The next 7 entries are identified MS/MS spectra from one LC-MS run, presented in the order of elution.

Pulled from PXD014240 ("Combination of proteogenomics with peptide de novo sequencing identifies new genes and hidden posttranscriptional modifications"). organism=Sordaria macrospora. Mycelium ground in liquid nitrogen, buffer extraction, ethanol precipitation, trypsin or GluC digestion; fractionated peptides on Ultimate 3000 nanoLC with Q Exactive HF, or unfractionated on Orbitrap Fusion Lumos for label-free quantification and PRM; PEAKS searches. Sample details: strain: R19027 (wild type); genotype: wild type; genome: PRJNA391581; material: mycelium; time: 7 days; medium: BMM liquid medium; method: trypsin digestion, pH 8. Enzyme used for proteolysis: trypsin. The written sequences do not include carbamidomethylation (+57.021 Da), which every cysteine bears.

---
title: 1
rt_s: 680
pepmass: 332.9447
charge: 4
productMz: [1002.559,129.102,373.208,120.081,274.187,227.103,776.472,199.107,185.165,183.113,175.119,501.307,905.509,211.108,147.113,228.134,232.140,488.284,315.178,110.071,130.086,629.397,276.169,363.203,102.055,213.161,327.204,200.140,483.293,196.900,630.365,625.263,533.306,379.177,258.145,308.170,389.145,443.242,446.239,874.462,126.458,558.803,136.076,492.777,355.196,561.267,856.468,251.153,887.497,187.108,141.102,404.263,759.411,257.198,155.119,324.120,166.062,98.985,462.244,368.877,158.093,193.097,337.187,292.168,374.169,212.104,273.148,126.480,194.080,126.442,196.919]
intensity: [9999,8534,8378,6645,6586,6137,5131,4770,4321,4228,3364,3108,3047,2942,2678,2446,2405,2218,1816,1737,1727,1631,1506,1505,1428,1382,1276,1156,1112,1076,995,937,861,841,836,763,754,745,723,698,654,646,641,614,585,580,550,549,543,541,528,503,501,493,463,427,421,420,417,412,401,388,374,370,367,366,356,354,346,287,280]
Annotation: 147.113 (y1); 373.208 (y3); 187.108 (y3^2); 501.307 (y4); 251.153 (y4^2); 629.397 (y5); 776.472 (y6); 905.509 (y7); 1002.559 (y8); 558.803 (y9^2); 213.161 (b2); 327.204 (b3); 129.102 (y1-H2O); 130.086 (y1-NH3); 258.145 (y2-H2O); 355.196 (y3-H2O); 483.293 (y4-H2O); 887.497 (y7-H2O); 492.777 (y8-H2O^2); 185.165 (a2); 199.107 (int. PE-CO); 200.140 (int. LN-CO); 212.104 (int. NP); 227.103 (int. PE); 228.134 (int. LN); 257.198 (int. KK); 276.169 (int. FK); 374.169 (int. PEF); 404.263 (int. FKK); 533.306 (int. EFKK); 630.365 (int. PEFKK); 102.055 (imm(E)); 120.081 (imm(F))
Call: VLNPEFKKPEK
Conf.: 99%
Also possible: none

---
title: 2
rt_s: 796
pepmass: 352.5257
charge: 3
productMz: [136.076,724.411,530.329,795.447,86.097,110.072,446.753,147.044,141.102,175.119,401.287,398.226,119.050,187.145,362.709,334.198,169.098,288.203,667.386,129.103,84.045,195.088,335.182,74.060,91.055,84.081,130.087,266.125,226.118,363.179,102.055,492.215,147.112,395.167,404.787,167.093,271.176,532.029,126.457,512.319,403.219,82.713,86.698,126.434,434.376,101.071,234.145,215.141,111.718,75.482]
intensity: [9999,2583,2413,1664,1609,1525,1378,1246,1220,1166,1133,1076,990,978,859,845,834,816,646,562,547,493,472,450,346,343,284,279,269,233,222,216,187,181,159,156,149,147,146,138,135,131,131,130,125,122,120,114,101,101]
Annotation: 175.119 (y1); 288.203 (y2); 401.287 (y3); 530.329 (y4); 667.386 (y5); 334.198 (y5^2); 724.411 (y6); 362.709 (y6^2); 795.447 (y7); 398.226 (y7^2); 446.753 (y8^2); 271.176 (y2-NH3); 512.319 (y4-H2O); 141.102 (int. PA-CO); 167.093 (int. GH-CO); 169.098 (int. PA); 195.088 (int. GH); 226.118 (int. PAG); 266.125 (int. AGH); 363.179 (int. PAGH); 395.167 (int. AGHE); 84.045 (imm(E-H2O)); 86.097 (imm(L/I)); 102.055 (imm(E)); 110.072 (imm(H)); 136.076 (imm(Y))
Call: YPAGHEIIR
Conf.: 99%
Also possible: none

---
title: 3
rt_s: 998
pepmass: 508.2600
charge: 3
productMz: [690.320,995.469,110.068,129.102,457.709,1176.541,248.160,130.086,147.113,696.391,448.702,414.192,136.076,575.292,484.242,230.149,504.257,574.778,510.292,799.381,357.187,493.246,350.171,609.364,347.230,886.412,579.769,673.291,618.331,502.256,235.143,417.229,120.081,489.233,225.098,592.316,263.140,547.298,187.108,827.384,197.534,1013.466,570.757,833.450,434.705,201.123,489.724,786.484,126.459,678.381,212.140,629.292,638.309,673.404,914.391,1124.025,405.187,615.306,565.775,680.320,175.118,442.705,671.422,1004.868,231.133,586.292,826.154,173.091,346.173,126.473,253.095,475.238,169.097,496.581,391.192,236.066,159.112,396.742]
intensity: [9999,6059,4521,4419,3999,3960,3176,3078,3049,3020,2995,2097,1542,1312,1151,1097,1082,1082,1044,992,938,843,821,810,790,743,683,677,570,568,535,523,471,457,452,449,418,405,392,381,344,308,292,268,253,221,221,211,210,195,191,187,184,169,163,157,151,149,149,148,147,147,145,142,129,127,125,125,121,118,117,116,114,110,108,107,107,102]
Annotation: 147.113 (y1); 248.160 (y2); 347.230 (y3); 510.292 (y4); 609.364 (y5); 696.391 (y6); 833.450 (y7); 417.229 (y7^2); 357.187 (b3); 504.257 (b4); 575.292 (b5); 690.320 (b6); 827.384 (b7); 414.192 (b7^2); 457.709 (b8^2); 1176.541 (b10); 638.309 (b11^2); 129.102 (y1-H2O); 130.086 (y1-NH3); 230.149 (y2-H2O); 231.133 (y2-NH3); 678.381 (y6-H2O); 673.291 (b6-NH3); 405.187 (b7-H2O^2); 448.702 (b8-H2O^2); 995.469 (b9-H2O); 579.769 (b10-H2O^2); 680.320 (b12-NH3^2); 547.298 (a5); 799.381 (a7); 502.256 (parent-H2O^3); 159.112 (int. SV-CO); 169.097 (int. SV-H2O); 187.108 (int. SV); 201.123 (int. VT); 225.098 (int. HS); 235.143 (int. VY-CO); 253.095 (int. DH); 263.140 (int. VY); 350.171 (int. SVY); 120.081 (imm(F)); 136.076 (imm(Y))
Call: RAEFADHSVYVTK
Conf.: 99%
Also possible: none

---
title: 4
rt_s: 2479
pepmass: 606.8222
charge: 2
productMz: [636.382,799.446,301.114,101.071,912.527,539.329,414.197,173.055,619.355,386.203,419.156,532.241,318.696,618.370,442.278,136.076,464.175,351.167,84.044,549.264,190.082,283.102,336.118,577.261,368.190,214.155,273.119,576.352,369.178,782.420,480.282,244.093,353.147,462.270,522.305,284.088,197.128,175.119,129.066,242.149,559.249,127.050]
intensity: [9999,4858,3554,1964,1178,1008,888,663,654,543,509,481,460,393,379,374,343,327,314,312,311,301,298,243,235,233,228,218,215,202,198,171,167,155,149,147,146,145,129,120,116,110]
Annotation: 175.119 (y1); 442.278 (y4); 539.329 (y5); 636.382 (y6); 318.696 (y6^2); 799.446 (y7); 912.527 (y8); 173.055 (b2); 301.114 (b3); 414.197 (b4); 577.261 (b5); 522.305 (y5-NH3); 619.355 (y6-NH3); 782.420 (y7-NH3); 283.102 (b3-H2O); 284.088 (b3-NH3); 559.249 (b5-H2O); 273.119 (a3); 386.203 (a4); 549.264 (a5); 214.155 (int. QI-CO); 242.149 (int. QI); 244.093 (int. DQ); 462.270 (int. PPGPI); 84.044 (imm(Q-NH3)); 101.071 (imm(Q)); 136.076 (imm(Y))
Call: GDQIYPPGPIR
Conf.: 99%
Also possible: none

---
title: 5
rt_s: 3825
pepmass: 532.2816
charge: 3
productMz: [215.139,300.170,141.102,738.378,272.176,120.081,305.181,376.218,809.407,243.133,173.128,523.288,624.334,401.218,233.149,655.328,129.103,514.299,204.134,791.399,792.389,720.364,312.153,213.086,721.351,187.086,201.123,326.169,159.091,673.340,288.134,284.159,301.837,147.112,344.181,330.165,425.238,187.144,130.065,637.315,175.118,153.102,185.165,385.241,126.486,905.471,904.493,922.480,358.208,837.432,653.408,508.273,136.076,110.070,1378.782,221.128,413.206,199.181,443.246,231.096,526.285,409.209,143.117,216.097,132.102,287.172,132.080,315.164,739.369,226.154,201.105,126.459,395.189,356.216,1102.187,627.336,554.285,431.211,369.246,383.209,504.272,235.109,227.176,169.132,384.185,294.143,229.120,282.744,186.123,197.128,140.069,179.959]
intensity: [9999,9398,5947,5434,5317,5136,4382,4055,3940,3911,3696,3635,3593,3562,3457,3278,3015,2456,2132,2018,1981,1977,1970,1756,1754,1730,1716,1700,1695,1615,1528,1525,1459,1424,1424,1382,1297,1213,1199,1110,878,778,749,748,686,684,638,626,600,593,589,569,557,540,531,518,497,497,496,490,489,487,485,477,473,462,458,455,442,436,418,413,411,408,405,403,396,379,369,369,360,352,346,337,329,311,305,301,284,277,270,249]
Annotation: 147.112 (y1); 204.134 (y2); 305.181 (y3); 376.218 (y4); 523.288 (y5); 624.334 (y6); 738.378 (y7); 809.407 (y8); 243.133 (b2); 344.181 (b3); 443.246 (b4); 673.340 (b6); 129.103 (y1-H2O); 186.123 (y2-H2O); 287.172 (y3-H2O); 358.208 (y4-H2O); 720.364 (y7-H2O); 721.351 (y7-NH3); 791.399 (y8-H2O); 792.389 (y8-NH3); 904.493 (y9-H2O); 905.471 (y9-NH3); 326.169 (b3-H2O); 425.238 (b4-H2O); 554.285 (b5-H2O); 655.328 (b6-H2O); 215.139 (a2); 173.128 (int. TV-CO); 201.123 (int. TV); 213.086 (int. ET-H2O); 216.097 (int. NT); 229.120 (int. VE); 231.096 (int. ET); 312.153 (int. ETV-H2O); 330.165 (int. ETV); 431.211 (int. TVET); 120.081 (imm(F))
Call: LETVETLANTFATGK
Conf.: 99%
Also possible: none

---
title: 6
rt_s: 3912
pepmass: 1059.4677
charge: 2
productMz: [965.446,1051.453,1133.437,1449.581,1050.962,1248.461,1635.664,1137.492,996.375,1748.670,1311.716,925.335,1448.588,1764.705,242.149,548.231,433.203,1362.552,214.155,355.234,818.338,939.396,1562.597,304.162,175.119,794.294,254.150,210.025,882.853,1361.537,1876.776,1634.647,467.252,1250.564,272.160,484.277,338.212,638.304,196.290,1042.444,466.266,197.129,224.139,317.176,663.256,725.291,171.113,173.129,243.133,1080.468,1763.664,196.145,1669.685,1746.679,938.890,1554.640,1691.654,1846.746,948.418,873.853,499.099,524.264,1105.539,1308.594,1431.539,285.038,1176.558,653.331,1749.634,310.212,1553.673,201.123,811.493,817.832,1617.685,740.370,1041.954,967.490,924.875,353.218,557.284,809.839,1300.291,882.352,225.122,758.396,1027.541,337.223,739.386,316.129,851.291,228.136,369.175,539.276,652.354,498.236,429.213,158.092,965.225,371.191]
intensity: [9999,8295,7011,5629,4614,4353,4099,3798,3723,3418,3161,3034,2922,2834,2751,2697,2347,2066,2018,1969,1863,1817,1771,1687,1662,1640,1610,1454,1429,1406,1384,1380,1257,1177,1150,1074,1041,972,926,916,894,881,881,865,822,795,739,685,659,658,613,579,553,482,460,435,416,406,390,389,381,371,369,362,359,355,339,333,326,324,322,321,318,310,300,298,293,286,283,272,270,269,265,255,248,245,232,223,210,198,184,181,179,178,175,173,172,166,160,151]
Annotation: 175.119 (y1); 304.162 (y2); 433.203 (y3); 548.231 (y4); 663.256 (y5); 794.294 (y6); 925.335 (y7); 996.375 (y8); 1133.437 (y9); 1248.461 (y10); 1361.537 (y11); 1448.588 (y12); 1634.647 (y13); 817.832 (y13^2); 882.352 (y14^2); 1876.776 (y15); 938.890 (y15^2); 242.149 (b2); 355.234 (b3); 484.277 (b4); 158.092 (y1-NH3); 1431.539 (y12-NH3); 1746.679 (y14-NH3); 224.139 (b2-H2O); 225.122 (b2-NH3); 337.223 (b3-H2O); 338.212 (b3-NH3); 466.266 (b4-H2O); 467.252 (b4-NH3); 653.331 (b5-NH3); 967.490 (b8-H2O); 1105.539 (b9-NH3); 1176.558 (b10-NH3); 1553.673 (b13-NH3); 214.155 (a2); 1050.962 (parent-NH3^2); 173.129 (int. SI-CO); 201.123 (int. SI); 243.133 (int. IE); 316.129 (int. EW); 429.213 (int. IEW); 1362.552 (y11+i)
Call: QLIEWSIDHAMMDDEER
Conf.: 99%
Also possible: none

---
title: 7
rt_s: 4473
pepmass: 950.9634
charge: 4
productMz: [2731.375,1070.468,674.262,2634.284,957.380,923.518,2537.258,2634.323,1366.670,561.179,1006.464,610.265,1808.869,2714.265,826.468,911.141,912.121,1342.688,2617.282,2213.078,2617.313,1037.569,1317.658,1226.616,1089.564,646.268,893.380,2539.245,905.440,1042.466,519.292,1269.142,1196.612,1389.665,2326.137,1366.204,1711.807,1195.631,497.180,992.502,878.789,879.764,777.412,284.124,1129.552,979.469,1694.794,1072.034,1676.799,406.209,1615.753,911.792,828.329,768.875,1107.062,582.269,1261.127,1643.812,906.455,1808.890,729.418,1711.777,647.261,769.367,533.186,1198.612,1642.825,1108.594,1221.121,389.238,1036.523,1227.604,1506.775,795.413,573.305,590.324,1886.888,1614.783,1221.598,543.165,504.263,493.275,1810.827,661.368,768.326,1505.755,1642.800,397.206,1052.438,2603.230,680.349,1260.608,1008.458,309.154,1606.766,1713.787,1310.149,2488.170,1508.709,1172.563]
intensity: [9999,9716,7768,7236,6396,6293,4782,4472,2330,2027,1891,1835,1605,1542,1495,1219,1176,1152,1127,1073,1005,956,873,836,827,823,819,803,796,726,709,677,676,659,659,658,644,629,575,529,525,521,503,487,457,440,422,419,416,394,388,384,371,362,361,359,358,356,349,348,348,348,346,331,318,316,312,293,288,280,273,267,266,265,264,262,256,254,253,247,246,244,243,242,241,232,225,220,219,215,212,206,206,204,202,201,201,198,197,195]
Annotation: 389.238 (y3); 504.263 (y4); 729.418 (y6); 826.468 (y7); 923.518 (y8); 1037.569 (y9); 519.292 (y9^2); 1108.594 (y10); 1195.631 (y11); 1342.688 (y12); 1505.755 (y13); 1642.825 (y14); 1886.888 (y16); 979.469 (y17^2); 2213.078 (y20); 1107.062 (y20^2); 2326.137 (y21); 2537.258 (y23); 1269.142 (y23^2); 2634.323 (y24); 1317.658 (y24^2); 878.789 (y24^3); 2731.375 (y25); 1366.204 (y25^2); 911.141 (y25^3); 561.179 (b4); 674.262 (b5); 828.329 (b7); 957.380 (b8); 1070.468 (b9); 1260.608 (y23-NH3^2); 2617.282 (y24-NH3); 1506.775 (y28-H2O^2); 497.180 (b4-CH4SO); 543.165 (b4-H2O); 610.265 (b5-CH4SO); 893.380 (b8-CH4SO); 1006.464 (b9-CH4SO); 1052.438 (b9-H2O); 1713.787 (b16-NH3); 533.186 (a4); 646.268 (a5); 1042.466 (a9); 284.124 (int. PGE); 309.154 (int. PPN); 397.206 (int. IPGE); 406.209 (int. PPPN); 493.275 (int. PPNLA)
Call: (ac)-M(ox)M(ox)SHIPGEIPPPNLAALAEDHYFSANPPPKDLEK
Conf.: 99%
Also possible: none